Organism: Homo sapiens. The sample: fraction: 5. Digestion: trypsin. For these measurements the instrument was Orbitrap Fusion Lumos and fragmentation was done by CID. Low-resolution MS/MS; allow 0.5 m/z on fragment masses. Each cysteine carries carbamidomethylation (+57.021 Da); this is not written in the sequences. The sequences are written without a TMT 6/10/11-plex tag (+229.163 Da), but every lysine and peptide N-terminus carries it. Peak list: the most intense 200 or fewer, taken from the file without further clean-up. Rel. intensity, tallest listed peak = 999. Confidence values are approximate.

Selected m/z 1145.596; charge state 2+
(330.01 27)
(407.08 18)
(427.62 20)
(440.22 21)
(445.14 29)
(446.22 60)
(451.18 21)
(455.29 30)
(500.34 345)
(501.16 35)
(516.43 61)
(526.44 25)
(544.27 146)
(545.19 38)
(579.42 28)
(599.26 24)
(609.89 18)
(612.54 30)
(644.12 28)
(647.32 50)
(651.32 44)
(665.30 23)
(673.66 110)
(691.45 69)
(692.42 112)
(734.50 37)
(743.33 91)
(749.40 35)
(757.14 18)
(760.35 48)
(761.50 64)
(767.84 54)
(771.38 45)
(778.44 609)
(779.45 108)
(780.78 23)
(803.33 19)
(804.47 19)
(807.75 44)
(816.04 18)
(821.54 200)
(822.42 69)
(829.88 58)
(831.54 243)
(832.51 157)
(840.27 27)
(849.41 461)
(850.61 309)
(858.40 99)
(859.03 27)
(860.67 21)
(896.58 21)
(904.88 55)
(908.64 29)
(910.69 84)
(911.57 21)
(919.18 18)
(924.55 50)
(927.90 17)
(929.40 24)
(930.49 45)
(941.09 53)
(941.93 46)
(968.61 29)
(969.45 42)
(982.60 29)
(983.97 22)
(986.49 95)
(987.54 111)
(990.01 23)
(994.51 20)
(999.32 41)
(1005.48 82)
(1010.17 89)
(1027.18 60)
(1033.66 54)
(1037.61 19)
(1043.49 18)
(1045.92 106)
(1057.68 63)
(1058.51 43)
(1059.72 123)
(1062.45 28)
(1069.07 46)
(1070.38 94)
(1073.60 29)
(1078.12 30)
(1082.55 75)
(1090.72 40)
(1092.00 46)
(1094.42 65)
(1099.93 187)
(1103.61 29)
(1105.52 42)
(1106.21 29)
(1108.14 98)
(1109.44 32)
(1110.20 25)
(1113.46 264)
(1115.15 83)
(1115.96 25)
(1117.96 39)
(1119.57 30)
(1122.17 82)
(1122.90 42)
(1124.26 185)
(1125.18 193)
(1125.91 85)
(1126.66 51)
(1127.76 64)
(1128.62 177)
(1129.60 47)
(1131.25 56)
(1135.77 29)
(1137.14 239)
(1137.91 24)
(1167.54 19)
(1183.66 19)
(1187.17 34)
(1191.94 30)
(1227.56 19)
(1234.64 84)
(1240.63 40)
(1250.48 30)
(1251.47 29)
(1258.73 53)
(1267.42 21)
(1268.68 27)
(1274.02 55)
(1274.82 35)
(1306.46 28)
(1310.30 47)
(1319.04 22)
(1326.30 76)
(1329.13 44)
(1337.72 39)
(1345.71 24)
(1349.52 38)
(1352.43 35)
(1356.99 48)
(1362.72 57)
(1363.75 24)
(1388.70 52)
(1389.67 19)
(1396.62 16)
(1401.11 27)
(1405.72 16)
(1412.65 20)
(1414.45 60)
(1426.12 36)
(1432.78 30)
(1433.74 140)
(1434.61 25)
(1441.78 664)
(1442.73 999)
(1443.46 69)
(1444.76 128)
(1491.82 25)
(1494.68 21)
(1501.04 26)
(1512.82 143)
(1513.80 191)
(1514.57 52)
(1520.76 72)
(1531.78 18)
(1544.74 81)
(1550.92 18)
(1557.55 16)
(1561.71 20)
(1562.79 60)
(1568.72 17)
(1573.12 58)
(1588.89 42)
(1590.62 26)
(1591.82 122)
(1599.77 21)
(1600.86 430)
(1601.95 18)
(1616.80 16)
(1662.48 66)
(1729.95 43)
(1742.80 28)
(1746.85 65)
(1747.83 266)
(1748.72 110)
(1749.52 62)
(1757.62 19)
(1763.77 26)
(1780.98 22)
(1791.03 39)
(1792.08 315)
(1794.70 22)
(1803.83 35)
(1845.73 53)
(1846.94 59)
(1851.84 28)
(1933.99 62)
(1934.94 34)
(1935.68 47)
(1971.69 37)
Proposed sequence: QSVFSAPSLSAGASAAEPLDR
Confidence: 0.99
Other contenders: -
Modified residues: only the fixed ones; Calculated mass: 2289.1804 Da; Cleavages seen: 9 of 20; Protein match: Inositol 1,4,5-trisphosphate-gated calcium channel ITPR3 (ITPR3, Q14573); Residues: 933-953; Precursor neutral mass: 2289.177 Da; Stretches of unproven order: Q1-V3, P7-S8, L9-A11, G12-A13, A15-E17, P18-R21
Assigned peaks:
500.34	y4
501.16	y4 isotope
516.43	a3
526.44	b3-H2O
544.27	b3
545.19	b3 isotope
691.45	b4
761.50	b5-NH3
771.38	y7
778.44	b5
779.45	b5 isotope
821.54	a6
831.54	b6-H2O
849.41	b6
858.40	y8
969.45	y10-NH3
986.49	y10
1033.66	b8
1126.66	y12-H2O
1128.62	b9-H2O
1240.63	y13-NH3
1432.78	b13
1441.78	y15
1512.82	y16
1599.77	y17
1746.85	y18
1791.03	b17